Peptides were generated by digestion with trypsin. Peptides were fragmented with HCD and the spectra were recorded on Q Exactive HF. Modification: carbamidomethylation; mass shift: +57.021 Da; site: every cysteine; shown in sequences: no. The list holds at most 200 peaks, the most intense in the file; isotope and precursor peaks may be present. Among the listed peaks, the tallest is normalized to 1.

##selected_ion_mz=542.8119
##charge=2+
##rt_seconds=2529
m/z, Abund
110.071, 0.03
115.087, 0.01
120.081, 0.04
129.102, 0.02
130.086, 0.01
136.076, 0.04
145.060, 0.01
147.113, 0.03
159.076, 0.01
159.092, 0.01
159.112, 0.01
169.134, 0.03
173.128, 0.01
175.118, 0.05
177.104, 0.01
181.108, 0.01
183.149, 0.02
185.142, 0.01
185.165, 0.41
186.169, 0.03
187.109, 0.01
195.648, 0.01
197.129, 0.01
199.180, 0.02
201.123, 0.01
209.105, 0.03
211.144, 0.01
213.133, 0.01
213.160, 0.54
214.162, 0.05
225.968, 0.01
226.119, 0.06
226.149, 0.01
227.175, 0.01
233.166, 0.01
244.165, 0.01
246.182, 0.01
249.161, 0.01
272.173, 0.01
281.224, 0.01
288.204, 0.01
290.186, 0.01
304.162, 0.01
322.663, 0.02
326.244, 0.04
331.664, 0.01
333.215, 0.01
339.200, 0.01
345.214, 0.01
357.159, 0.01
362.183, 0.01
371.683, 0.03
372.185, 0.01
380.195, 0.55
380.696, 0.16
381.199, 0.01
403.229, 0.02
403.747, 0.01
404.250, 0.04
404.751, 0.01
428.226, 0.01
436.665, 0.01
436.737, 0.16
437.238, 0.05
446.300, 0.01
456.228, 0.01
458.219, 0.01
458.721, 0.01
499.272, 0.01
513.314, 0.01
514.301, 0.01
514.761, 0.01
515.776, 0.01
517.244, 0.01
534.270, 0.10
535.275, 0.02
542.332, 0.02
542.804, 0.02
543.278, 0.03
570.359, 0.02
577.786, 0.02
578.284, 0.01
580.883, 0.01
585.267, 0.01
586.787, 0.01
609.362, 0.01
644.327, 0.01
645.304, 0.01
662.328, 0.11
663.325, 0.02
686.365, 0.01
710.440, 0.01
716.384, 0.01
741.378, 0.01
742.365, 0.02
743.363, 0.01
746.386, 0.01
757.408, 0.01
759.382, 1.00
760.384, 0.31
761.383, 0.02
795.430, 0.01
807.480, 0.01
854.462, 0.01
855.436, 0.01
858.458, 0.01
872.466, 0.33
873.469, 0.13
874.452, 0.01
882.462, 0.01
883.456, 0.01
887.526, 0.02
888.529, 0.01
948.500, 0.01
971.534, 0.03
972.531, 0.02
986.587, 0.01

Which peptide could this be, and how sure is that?
- LVLPQMVER: 0.99

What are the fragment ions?
y1 (175.118), y2 (304.162), y3 (403.229), y4 (534.270), y5 (662.328), y5(2+) (331.664), y6 (759.382), y6(2+) (380.195), y7 (872.466), y7(2+) (436.737), y8 (971.534), b2 (213.160), b3 (326.244), y4-17 (517.244), y5-17 (645.304), y5-18(2+) (322.663), y6-18 (741.378), y6-17(2+) (371.683), y7-18 (854.462), y7-17 (855.436), y7-17(2+) (428.226), a2 (185.165), int(LP-28) (183.149), int(LP) (211.144), int(PQ) (226.119), int(LPQ) (339.200), int(PQM) (357.159), int(PQMV) (456.228), int(PQMVE) (585.267), a2 13C (186.169), b2 13C (214.162), y6-17(2+) 13C (372.185), y6(2+) 13C (380.696), y6(2+) 13C2 (381.199), y7(2+) 13C (437.238), y4 13C (535.275), y6 13C (760.384), y6 13C2 (761.383), y7 13C (873.469), y8 13C (972.531)
Further peaks fit a co-eluting peptide: HAPEIHTELGSLSGEYLSVK, charge 4, m/z 542.53; its peaks: y1 (147.113), b2 (209.105), y2 (246.182), y3 (333.215), y4 (446.300), y5 (609.362), y7 (795.430), y8 (882.462)